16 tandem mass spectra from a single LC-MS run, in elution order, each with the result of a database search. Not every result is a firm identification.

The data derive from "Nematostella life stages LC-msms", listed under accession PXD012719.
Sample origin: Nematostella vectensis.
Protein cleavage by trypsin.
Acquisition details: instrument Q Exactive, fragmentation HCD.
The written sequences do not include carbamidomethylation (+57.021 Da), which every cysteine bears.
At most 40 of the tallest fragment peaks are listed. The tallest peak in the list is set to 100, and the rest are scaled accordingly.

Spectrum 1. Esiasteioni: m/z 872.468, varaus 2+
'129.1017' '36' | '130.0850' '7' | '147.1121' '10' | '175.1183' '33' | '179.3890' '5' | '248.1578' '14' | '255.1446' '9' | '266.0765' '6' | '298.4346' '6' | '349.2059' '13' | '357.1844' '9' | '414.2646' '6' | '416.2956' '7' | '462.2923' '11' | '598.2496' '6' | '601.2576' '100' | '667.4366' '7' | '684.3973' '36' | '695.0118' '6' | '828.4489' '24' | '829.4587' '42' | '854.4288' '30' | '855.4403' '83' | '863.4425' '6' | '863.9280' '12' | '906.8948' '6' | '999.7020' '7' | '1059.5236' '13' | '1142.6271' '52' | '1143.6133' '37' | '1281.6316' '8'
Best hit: ALRETLPNEQELTTK isolated at M+1
Confidence: fairly high, 90%
PTMs: none | Explained intensity: 24% | Protein match: Proteasome subunit alpha type (NEMVEDRAFT_v1g10968, A7SI51) | Species: Nematostella vectensis | Observed mass: 1742.921 Da (M+1 peak) | Order not shown by the fragments: A1-L6, P7-E11
Fragment ions: 129.1017 [y1-H2O]; 684.3973 [b6]; 248.1578 [y2]; 1059.5236 [y9]; 349.2059 [y3]; 462.2923 [y4]; 147.1121 [y1]; 1281.6316 [b11]; 130.0850 [y1-NH3]; 863.4425 [precursor-NH3 2+]

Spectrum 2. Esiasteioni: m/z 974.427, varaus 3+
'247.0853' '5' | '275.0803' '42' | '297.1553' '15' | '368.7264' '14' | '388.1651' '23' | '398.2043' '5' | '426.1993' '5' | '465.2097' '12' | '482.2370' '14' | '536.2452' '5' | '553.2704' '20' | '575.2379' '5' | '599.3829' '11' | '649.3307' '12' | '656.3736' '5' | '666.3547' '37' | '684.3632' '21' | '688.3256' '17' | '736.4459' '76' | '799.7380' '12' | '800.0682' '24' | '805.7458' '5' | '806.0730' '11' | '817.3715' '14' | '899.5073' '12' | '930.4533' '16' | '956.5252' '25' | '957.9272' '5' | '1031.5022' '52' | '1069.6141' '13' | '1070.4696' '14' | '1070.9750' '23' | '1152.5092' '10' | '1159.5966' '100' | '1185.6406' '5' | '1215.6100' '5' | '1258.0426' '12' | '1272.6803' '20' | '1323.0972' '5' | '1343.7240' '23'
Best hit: NCIQTYPEHCSDDDDLGYPTIIRH isolated at M+2
Confidence: fairly high, 90%
PTMs: only the fixed ones | Explained intensity: 35% | Protein match: Uncharacterized protein (NEMVEDRAFT_v1g238706, A7RJ98) | Species: Nematostella vectensis | Observed mass: 2920.259 Da (M+2 peak) | Order not shown by the fragments: N1-C2, Q4-Y6, P7-D15, P19-H24
Fragment ions: 736.4459 [y6]; 275.0803 [b2]; 956.5252 [y8]; 1070.9750 [y18 2+ iso1]; 388.1651 [b3]; 368.7264 [y6 2+]; 1070.4696 [y18 2+]; 1069.6141 [y9]; 1258.0426 [y21-NH3 2+]; 899.5073 [y7]; 247.0853 [a2]; 1323.0972 [y22 2+]

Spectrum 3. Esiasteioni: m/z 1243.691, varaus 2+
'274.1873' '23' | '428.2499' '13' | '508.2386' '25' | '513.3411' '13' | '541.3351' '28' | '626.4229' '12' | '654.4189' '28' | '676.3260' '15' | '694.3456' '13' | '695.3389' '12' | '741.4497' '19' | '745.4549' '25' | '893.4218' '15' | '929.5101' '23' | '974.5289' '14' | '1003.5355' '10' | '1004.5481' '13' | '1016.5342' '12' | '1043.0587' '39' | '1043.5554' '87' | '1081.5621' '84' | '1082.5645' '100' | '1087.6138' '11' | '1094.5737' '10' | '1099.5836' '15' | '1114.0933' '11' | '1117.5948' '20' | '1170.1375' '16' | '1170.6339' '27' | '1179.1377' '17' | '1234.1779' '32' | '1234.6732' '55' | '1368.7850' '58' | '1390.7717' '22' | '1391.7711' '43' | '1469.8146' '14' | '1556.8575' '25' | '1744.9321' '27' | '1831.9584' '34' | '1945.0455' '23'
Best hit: KAVEILSGMSTPLALNDRESLLK isolated at M+1
Confidence: high, 99%
PTMs: none | Explained intensity: 52% | Protein match: T-complex protein 1 subunit delta (NEMVEDRAFT_v1g176357, A7T288) | Species: Nematostella vectensis | Observed mass: 2485.367 Da (M+1 peak) | Order not shown by the fragments: A2-E4, G8-M9, P12-A14, N16-D17, R18-L22
Fragment ions: 1368.7850 [y12]; 1234.6732 [precursor-NH3 2+]; 1831.9584 [y17]; 1234.1779 [precursor-H2O 2+]; 654.4189 [b6]; 541.3351 [b5]; 1170.6339 [y22-NH3 2+]; 1744.9321 [y16]; 1556.8575 [y14]; 745.4549 [y6]; 929.5101 [b9]; 1945.0455 [y18]; 1117.5948 [b11]; 741.4497 [b7]; 1179.1377 [y22 2+]; 1170.1375 [b22 2+]; 1099.5836 [b11-H2O]; 974.5289 [y8]; 1469.8146 [y13]; 428.2499 [b4]; 513.3411 [a5]; 1016.5342 [b10]; 626.4229 [a6]; 1087.6138 [y9]

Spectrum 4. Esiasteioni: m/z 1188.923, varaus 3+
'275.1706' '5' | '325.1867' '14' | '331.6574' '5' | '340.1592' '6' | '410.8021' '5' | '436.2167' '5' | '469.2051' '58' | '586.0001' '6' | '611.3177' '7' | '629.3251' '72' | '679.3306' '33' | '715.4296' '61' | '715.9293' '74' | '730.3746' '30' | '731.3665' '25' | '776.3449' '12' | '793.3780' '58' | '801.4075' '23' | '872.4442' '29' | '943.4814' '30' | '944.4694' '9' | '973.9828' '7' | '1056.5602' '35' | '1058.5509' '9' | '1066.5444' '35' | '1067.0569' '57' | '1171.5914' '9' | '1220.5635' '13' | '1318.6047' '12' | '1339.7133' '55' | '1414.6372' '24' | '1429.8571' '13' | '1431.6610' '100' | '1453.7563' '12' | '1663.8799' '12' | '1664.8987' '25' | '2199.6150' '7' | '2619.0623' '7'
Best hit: NPPPAGQMPEGGQGIPGGQEPLNPSVLAAATPQEQK isolated at M+2
Confidence: medium, 75%
Could also be: NPPPAGQMPEGGQGIPGGQ[Deamidated]EPLNPSVLAAATPQEQK isolated at M+1 (very low, 5%)
Observed mass: 3563.747 Da (M+2 peak)
Fragment ions for the first candidate: 1431.6610 [b15]; 629.3251 [y5]; 469.2051 [int. PEGGQ]; 793.3780 [b8]; 1339.7133 [y13]; 1056.5602 [y10]; 1066.5444 [y21 2+]; 730.3746 [y6]; 943.4814 [y9]; 872.4442 [y8]; 1414.6372 [b15-NH3]; 801.4075 [y7]; 325.1867 [int. PLN]; 776.3449 [b8-NH3]; 1453.7563 [y14]; 1663.8799 [y16]; 611.3177 [y5-H2O]; 340.1592 [int. PGGQ]; 275.1706 [y2]

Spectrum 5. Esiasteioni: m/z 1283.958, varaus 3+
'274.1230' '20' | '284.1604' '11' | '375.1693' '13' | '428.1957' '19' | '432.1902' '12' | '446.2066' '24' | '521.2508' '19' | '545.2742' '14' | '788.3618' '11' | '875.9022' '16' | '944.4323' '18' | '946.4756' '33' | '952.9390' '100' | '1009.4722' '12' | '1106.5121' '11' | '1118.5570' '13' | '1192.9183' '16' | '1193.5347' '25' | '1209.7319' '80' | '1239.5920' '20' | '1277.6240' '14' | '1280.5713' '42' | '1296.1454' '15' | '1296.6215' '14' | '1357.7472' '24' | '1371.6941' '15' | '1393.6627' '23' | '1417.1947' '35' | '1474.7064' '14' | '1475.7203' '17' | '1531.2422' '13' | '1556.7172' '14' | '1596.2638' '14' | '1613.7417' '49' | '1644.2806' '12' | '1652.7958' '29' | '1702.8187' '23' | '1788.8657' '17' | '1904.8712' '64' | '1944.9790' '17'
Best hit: LCTAVNELDNKLGFQQLPGHGYLSSCPTNLGTGMR isolated at M+1
Confidence: high, 99%
PTMs: only the fixed ones | Explained intensity: 76% | Observed mass: 3848.852 Da (M+1 peak) | Order not shown by the fragments: L1-C2, N6-E7, N10-L12, G13-Q16, P18-G19, P27-L30, G31-R35
Fragment ions: 952.9390 [y18 2+]; 1904.8712 [y18]; 1613.7417 [y15]; 1280.5713 [y12]; 1417.1947 [y26 2+]; 946.4756 [y9]; 1652.7958 [y30 2+]; 1193.5347 [y11]; 446.2066 [b4]; 1393.6627 [y13]; 274.1230 [b2]; 1239.5920 [y23 2+]; 521.2508 [y5]; 428.1957 [b4-H2O]; 944.4323 [y18-NH3 2+]; 1944.9790 [b17]; 875.9022 [y16 2+]; 1371.6941 [b12]; 1474.7064 [y27 2+]; 1277.6240 [precursor-H2O 3+]; 545.2742 [b5]; 1556.7172 [y14]; 375.1693 [b3]; 1118.5570 [b20 2+]; 1531.2422 [y28 2+]; 432.1902 [int. CTAV]; 1644.2806 [y30-NH3 2+]; 1009.4722 [y19 2+]; 1106.5121 [y10]; 788.3618 [b7]

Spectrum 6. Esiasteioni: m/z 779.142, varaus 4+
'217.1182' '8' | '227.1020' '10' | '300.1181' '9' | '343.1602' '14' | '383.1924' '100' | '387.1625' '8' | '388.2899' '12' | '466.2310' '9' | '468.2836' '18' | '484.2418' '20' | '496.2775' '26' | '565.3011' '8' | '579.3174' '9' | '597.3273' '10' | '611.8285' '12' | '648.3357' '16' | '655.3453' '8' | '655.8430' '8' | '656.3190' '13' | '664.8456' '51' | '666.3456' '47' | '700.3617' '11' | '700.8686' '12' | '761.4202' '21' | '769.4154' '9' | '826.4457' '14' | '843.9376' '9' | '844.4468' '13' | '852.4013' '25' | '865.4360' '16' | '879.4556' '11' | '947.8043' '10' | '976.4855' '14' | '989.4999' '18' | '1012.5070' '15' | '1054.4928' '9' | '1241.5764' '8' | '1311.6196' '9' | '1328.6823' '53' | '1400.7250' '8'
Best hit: ALSTEADFYDKLASSLAPEIYGHEDIKK isolated at M+2
Confidence: fairly high, 90%
PTMs: none | Explained intensity: 38% | Protein match: DNA replication licensing factor MCM7 (MCM7, A7SEF9) | Species: Nematostella vectensis | Observed mass: 3112.539 Da (M+2 peak) | Order not shown by the fragments: A1-L2, S3-K11, S14-L16, P18-I20, H23-D25, I26-K28
Fragment ions: 1328.6823 [y11]; 664.8456 [y11 2+]; 484.2418 [b5-H2O]; 989.4999 [y8]; 826.4457 [y7]; 976.4855 [y26 3+]; 844.4468 [y15 2+ iso1]; 388.2899 [y3]; 700.8686 [y12 2+ iso1]; 879.4556 [y16 2+]; 700.3617 [y12 2+]; 769.4154 [y6]; 843.9376 [y15 2+]; 655.8430 [y11-H2O 2+]; 1241.5764 [b11]

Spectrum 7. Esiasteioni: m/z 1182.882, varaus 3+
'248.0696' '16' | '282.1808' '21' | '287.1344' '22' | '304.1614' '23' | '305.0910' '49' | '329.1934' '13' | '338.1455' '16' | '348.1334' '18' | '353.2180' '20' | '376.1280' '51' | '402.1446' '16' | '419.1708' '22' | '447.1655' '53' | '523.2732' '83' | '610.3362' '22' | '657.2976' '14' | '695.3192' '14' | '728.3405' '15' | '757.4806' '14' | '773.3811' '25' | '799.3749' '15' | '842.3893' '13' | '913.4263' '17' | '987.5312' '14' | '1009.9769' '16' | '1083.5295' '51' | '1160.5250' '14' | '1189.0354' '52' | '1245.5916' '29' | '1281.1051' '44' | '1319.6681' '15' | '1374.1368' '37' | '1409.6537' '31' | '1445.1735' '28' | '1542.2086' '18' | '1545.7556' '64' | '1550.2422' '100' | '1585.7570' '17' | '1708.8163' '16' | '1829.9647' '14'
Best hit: CSGAAPIAAWAIGGEDFYYPEHVGLAFGDGHGPR isolated at M+1
Confidence: high, 99%
PTMs: only the fixed ones | Explained intensity: 87% | Protein match: DOMON domain-containing protein (NEMVEDRAFT_v1g93717, A7RU62) | Species: Nematostella vectensis | Observed mass: 3545.624 Da (M+1 peak) | Order not shown by the fragments: C1-S2, P6-I7, A11-I12, G14-D16, F17-Y18, P20-E21, H22-V23, G24-L25, G28-D29, G30-H31, G32-R34
Fragment ions: 1550.2422 [y29 2+]; 523.2732 [y5]; 1545.7556 [y15]; 447.1655 [b5]; 1189.0354 [y22 2+]; 376.1280 [b4]; 1083.5295 [y11]; 305.0910 [b3]; 1281.1051 [y24 2+]; 1374.1368 [y25 2+]; 1409.6537 [y26 2+]; 1445.1735 [y27 2+]; 773.3811 [y15 2+]; 419.1708 [a5]; 287.1344 [int. SGAA]; 610.3362 [int. PIAAWA]; 282.1808 [int. API]; 353.2180 [int. AAPI]; 348.1334 [a4]; 913.4263 [y9]; 1585.7570 [y30 2+]; 1009.9769 [y18 2+]; 248.0696 [b2]; 1708.8163 [y16]; 799.3749 [b9]; 728.3405 [b8]; 1319.6681 [y13]; 695.3192 [y7]; 657.2976 [b7]; 1160.5250 [y21 2+]; 329.1934 [y3]; 842.3893 [y8]

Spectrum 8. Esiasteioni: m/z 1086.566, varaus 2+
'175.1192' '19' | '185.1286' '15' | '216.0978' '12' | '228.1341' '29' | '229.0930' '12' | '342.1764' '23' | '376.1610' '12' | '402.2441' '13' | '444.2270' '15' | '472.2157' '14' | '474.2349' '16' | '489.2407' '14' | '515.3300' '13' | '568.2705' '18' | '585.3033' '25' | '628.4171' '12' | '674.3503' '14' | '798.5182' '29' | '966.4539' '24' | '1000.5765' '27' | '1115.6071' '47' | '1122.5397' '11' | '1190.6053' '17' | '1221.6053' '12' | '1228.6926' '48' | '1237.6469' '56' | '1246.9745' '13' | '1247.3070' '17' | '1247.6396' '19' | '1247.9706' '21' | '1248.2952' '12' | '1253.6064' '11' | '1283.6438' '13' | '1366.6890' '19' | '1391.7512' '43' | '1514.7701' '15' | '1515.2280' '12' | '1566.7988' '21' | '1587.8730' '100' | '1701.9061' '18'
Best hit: TATFAISILQEIDTNYKDK isolated at M+1
Confidence: low, 60%
Observed mass: 2171.117 Da (M+1 peak)
Fragment ions: 1566.7988 [y13]; 1366.6890 [y11]; 474.2349 [b5-H2O]; 674.3503 [b7-H2O]; 1253.6064 [y10]

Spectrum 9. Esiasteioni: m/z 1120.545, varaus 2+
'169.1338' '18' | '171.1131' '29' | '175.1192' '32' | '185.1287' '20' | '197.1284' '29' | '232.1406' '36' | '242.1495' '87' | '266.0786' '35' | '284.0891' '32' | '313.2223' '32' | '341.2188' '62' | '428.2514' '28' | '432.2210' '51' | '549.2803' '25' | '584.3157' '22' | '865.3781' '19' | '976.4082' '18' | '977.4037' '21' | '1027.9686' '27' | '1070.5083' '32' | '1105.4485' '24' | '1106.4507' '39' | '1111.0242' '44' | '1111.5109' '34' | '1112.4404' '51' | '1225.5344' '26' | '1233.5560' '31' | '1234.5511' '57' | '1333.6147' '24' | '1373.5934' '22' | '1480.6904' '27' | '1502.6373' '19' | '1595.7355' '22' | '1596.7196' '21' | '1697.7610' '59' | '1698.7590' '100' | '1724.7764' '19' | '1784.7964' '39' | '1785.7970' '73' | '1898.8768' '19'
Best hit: GLAVISPVEFISCSNDCTIR isolated at M+2
Confidence: high, 99%
PTMs: only the fixed ones | Explained intensity: 48% | Protein match: Phospholipase A-2-activating protein (NEMVEDRAFT_v1g170954, A7SIH5) | Species: Nematostella vectensis | Observed mass: 2239.075 Da (M+2 peak) | Order not shown by the fragments: G1-L2, P7-F10, S12-C13, S14-D16, C17-I19
Fragment ions: 1698.7590 [y14 iso1]; 242.1495 [b3]; 1785.7970 [y15 iso1]; 341.2188 [b4]; 1697.7610 [y14]; 1112.4404 [y9]; 1111.0242 [precursor-NH3 2+]; 1784.7964 [y15]; 313.2223 [a4]; 175.1192 [y1]; 171.1131 [b2]; 1225.5344 [y10]; 549.2803 [y4]; 865.3781 [y7]

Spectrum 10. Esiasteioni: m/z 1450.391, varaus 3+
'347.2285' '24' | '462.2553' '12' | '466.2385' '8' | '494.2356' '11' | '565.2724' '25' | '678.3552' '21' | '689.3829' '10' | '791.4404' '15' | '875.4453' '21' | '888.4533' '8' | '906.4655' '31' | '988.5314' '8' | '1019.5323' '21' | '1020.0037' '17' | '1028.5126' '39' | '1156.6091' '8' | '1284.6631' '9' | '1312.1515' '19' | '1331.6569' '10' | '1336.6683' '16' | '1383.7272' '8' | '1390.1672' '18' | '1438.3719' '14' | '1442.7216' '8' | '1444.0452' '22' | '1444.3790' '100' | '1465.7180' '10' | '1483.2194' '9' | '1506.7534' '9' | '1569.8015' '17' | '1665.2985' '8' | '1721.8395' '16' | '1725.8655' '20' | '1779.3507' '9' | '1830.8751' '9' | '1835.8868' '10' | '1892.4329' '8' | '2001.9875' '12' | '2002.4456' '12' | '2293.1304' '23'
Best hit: EINHALLDLHQVADTNRDPQVQDFLESNFLGEQVDSIK isolated at M+1
Confidence: high, 99%
PTMs: none | Explained intensity: 87% | Protein match: Ferritin (NEMVEDRAFT_v1g208427, A7S8I5) | Species: Nematostella vectensis | Observed mass: 4348.151 Da (M+1 peak) | Order not shown by the fragments: E1-H4, A13-D14, T15-D18, P19-D23, F24-L25, S27-F29, G31-E32, Q33-V34, S36-K38
Fragment ions: 1444.3790 [precursor-NH3 3+]; 1028.5126 [b18 2+]; 906.4655 [b8]; 565.2724 [b5]; 347.2285 [y3]; 2293.1304 [y20]; 1444.0452 [precursor-H2O 3+]; 875.4453 [y8]; 678.3552 [b6]; 1725.8655 [y15]; 1312.1515 [b23 2+]; 1390.1672 [y24 2+]; 1569.8015 [b14]; 1020.0037 [b18-NH3 2+]; 1721.8395 [y30 2+]; 1336.6683 [y12]; 791.4404 [b7]; 462.2553 [y4]; 494.2356 [b4]; 689.3829 [y6]; 1465.7180 [y13]; 1835.8868 [y32 2+]; 1506.7534 [b26 2+]; 1284.6631 [b11]; 1779.3507 [y31 2+]; 1483.2194 [y26 2+]; 888.4533 [b8-H2O]; 1156.6091 [b10]; 466.2385 [a4]; 1665.2985 [y29 2+]; 1892.4329 [y33 2+]; 1383.7272 [b12]; 988.5314 [y9]

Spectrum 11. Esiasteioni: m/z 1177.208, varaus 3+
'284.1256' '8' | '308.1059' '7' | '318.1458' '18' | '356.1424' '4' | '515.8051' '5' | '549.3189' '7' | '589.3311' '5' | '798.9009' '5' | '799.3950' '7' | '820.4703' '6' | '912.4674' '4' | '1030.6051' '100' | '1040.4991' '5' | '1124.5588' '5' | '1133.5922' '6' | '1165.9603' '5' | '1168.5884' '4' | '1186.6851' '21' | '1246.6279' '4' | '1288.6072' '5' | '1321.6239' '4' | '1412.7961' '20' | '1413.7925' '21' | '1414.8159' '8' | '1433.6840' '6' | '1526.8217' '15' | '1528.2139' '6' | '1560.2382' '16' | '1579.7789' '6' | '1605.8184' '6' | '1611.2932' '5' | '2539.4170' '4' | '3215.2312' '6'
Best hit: FCTPSANCEIM[Oxidation]DKDWENPEGVPISAILFGGR isolated at M+3
Confidence: very low, 30%
Could also be: FCTPSAN[Deamidated]CEIM[Oxidation]DKDWENPEGVPISAILFGGR isolated at M+2 (very low, 25%)
Observed mass: 3528.602 Da (M+3 peak)
Fragment ions for the first candidate: 1030.6051 [y10]; 1413.7925 [y14 iso1]; 1186.6851 [y12]; 1412.7961 [y14]; 1526.8217 [y15]; 284.1256 [int. PEG]; 549.3189 [y5]; 308.1059 [b2]; 820.4703 [y8]; 515.8051 [y10 2+]; 912.4674 [y17-H2O 2+]

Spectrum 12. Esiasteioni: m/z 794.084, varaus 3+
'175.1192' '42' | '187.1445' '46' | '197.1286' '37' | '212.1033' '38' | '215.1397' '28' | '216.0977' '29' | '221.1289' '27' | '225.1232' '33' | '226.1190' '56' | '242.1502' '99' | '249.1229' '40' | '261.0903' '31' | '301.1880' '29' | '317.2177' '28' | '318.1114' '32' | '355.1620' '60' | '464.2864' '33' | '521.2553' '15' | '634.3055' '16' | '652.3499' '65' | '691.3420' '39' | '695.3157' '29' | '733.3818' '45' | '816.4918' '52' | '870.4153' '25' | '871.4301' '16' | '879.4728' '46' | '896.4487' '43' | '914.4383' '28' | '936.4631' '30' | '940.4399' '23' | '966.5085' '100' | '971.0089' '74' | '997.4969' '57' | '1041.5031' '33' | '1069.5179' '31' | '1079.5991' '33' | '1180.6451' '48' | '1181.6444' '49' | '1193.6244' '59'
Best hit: LQPQEFQGGTITISNLGMFGIK isolated at M+1
Confidence: fairly high, 90%
PTMs: none | Explained intensity: 39% | Protein match: Acetyltransferase component of pyruvate dehydrogenase complex (NEMVEDRAFT_v1g227398, A7SQK2) | Species: Nematostella vectensis | Observed mass: 2379.230 Da (M+1 peak) | Order not shown by the fragments: L1-Q2, P3-Q7, G8-I11, N15-L16, G17-M18, G20-K22
Fragment ions: 966.5085 [y9]; 242.1502 [b2]; 652.3499 [y6]; 355.1620 [int. PQE]; 1181.6444 [y11 iso1]; 1180.6451 [y11]; 879.4728 [y8]; 464.2864 [y4]; 1079.5991 [y10]; 225.1232 [b2-NH3]; 216.0977 [int. GGT]; 317.2177 [y3]; 871.4301 [b7]

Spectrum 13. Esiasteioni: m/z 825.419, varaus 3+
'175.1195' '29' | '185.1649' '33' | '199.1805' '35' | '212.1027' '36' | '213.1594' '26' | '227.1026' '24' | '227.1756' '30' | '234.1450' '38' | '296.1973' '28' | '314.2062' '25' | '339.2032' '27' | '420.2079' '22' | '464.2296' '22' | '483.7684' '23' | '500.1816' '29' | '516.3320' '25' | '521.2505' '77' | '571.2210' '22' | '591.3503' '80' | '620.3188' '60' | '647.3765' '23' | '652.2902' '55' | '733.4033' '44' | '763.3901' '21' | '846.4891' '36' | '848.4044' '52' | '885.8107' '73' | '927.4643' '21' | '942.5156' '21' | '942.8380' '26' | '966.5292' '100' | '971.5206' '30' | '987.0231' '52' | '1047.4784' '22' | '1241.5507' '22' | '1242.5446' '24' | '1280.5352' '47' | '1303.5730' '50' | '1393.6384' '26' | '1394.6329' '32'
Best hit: ILLSVISMLAEPNDESGANVDASK isolated at M+1
Confidence: low, 60%
Observed mass: 2473.235 Da (M+1 peak)
Fragment ions: 652.2902 [y13 2+]; 848.4044 [y9]; 1303.5730 [y13]; 234.1450 [y2]; 199.1805 [a2]; 227.1756 [b2]; 420.2079 [y4]

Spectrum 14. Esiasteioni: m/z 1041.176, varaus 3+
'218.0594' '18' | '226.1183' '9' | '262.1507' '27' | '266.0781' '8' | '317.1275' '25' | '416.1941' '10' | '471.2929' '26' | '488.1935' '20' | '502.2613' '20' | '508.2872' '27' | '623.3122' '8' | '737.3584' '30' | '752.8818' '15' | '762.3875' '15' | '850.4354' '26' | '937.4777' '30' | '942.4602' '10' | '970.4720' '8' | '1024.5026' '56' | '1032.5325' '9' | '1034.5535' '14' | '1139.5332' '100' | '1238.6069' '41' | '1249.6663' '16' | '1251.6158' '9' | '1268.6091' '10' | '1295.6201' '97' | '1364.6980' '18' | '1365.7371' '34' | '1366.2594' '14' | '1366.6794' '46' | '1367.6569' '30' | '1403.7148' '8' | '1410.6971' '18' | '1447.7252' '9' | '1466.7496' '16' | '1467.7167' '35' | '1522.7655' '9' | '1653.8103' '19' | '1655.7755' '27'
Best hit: GCVVLNQITHELTGMTAGVDSSLNDFVSR isolated at M+1
Confidence: high, 99%
PTMs: only the fixed ones | Explained intensity: 66% | Protein match: Uncharacterized protein (NEMVEDRAFT_v1g230076, A7SF99) | Species: Nematostella vectensis | Observed mass: 3120.506 Da (M+1 peak) | Order not shown by the fragments: G1-C2, L5-E11, T16-A17, F26-V27, S28-R29
Fragment ions: 1139.5332 [y10]; 1295.6201 [y12]; 1024.5026 [y9]; 1238.6069 [y11]; 1467.7167 [y14]; 937.4777 [y8]; 737.3584 [y6]; 1655.7755 [y16]; 262.1507 [y2]; 508.2872 [y4]; 850.4354 [y7]; 317.1275 [b3]; 1653.8103 [b15]; 218.0594 [b2]; 1364.6980 [b12]; 752.8818 [b14-H2O 2+]; 416.1941 [b4]; 1251.6158 [b11]; 1522.7655 [b14]; 1447.7252 [b13-H2O]; 623.3122 [y5]

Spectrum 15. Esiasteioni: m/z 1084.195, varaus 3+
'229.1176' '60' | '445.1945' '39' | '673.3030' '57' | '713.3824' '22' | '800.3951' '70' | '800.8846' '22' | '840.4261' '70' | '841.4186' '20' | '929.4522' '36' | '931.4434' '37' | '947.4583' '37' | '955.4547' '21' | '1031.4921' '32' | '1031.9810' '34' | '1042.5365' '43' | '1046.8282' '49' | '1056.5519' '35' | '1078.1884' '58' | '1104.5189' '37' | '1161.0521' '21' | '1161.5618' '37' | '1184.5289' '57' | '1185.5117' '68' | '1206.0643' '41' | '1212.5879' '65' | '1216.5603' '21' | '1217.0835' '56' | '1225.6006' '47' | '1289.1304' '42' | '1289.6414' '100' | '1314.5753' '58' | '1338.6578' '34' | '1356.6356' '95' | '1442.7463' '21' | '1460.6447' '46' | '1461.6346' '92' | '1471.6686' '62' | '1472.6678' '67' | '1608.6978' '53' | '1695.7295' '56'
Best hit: LTDDEVKQLFAQFDKDGSGSLDFEEFLR isolated at M+1
Confidence: fairly high, 90%
PTMs: none | Explained intensity: 58% | Protein match: EF-hand domain-containing protein (NEMVEDRAFT_v1g131227, A7STK5) | Species: Nematostella vectensis | Observed mass: 3249.563 Da (M+1 peak) | Order not shown by the fragments: L1-D4, K7-Q8, F10-Q12, F13-D14, G17-S18, G19-L21, F23-R28
Fragment ions: 1289.6414 [y22 2+ iso1]; 1356.6356 [y12]; 840.4261 [y6]; 800.3951 [y14 2+]; 1472.6678 [b26-H2O 2+]; 1212.5879 [y10]; 1471.6686 [y13]; 229.1176 [int. EV]; 1078.1884 [precursor-NH3 3+]; 673.3030 [b6]; 1042.5365 [b9]; 1289.1304 [y22 2+]; 445.1945 [b4]; 1161.5618 [y20 2+ iso1]; 931.4434 [y16 2+]; 1104.5189 [y19 2+]; 947.4583 [b16 2+]; 929.4522 [b8]; 1338.6578 [y23 2+]; 1161.0521 [y20 2+]; 1216.5603 [y21-NH3 2+]; 955.4547 [y7]

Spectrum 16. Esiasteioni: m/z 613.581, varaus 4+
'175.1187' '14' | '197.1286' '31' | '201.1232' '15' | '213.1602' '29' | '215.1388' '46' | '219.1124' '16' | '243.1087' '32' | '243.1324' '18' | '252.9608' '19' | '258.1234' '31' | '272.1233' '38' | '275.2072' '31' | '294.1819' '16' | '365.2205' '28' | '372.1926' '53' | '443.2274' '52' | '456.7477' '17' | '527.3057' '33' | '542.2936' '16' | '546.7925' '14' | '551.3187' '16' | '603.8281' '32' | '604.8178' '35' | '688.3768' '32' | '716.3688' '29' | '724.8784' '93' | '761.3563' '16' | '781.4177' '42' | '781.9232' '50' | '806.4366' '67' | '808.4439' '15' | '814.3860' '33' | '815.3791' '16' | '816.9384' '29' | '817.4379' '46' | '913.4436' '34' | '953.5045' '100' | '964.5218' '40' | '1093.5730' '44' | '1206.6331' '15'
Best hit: EIFAVAWAIGNALEYLHFEKK isolated at M+2
Confidence: high, 99%
PTMs: none | Explained intensity: 56% | Protein match: Protein kinase domain-containing protein (NEMVEDRAFT_v1g114199, A7SDK2) | Species: Nematostella vectensis | Observed mass: 2450.295 Da (M+2 peak) | Order not shown by the fragments: E1-I2, F3-W7, G10-A12, Y15-L16, F18-E19
Fragment ions: 724.8784 [y12 2+]; 372.1926 [b3-H2O]; 443.2274 [b4-H2O]; 781.9232 [y13 2+ iso1]; 215.1388 [a2]; 817.4379 [y14 2+ iso1]; 1093.5730 [y8]; 781.4177 [y13 2+]; 964.5218 [y7]; 688.3768 [y5]; 603.8281 [y9 2+]; 243.1087 [int. GNA]; 275.2072 [y2]; 258.1234 [int. AW]; 816.9384 [y14 2+]; 716.3688 [y12-NH3 2+]; 243.1324 [b2]; 542.2936 [b5-H2O]; 551.3187 [y4]; 219.1124 [int. FA]